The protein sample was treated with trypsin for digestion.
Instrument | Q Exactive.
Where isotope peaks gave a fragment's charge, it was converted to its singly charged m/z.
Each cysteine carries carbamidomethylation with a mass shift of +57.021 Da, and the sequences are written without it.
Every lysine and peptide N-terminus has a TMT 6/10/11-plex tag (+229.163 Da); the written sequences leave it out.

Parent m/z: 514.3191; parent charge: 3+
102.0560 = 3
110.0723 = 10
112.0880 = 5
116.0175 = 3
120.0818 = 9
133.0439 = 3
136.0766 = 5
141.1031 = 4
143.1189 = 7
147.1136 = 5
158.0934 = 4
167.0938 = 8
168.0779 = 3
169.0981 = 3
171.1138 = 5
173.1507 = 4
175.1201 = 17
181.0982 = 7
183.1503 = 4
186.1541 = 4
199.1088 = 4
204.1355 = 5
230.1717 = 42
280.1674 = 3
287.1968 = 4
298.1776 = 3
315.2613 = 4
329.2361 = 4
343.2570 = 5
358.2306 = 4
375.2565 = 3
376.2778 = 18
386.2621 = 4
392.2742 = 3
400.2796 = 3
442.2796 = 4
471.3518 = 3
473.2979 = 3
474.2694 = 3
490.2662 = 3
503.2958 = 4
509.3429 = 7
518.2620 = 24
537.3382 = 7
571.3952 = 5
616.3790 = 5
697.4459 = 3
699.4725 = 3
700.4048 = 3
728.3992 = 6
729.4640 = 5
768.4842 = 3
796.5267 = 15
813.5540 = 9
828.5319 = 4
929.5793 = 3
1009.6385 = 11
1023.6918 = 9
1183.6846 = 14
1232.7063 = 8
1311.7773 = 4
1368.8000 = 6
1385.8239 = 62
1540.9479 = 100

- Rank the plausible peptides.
  GACPLPALRK, probability 99%

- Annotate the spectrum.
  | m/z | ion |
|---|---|
| 376.2778 | y1 |
| 813.5540 | y5 |
| 1023.6918 | y7 |
| 287.1968 | b1 |
| 358.2306 | b2 |
| 518.2620 | b3 |
| 728.3992 | b5 |
| 699.4725 | y4-NH3 |
| 796.5267 | y5-NH3 |
| 490.2662 | a3 |
| 700.4048 | a5 |
| 1540.9479 | precursor |
| 112.0880 | R-NH3 immonium |
| 133.0439 | C(cam) immonium |
| 230.1717 | intact tag |

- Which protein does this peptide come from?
  Indole-3-glycerol phosphate synthase (trpC, Q0K6I0), residues 117 to 126.

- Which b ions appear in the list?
  b1, b2, b3 and b5.

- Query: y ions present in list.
  y1, y5 and y7.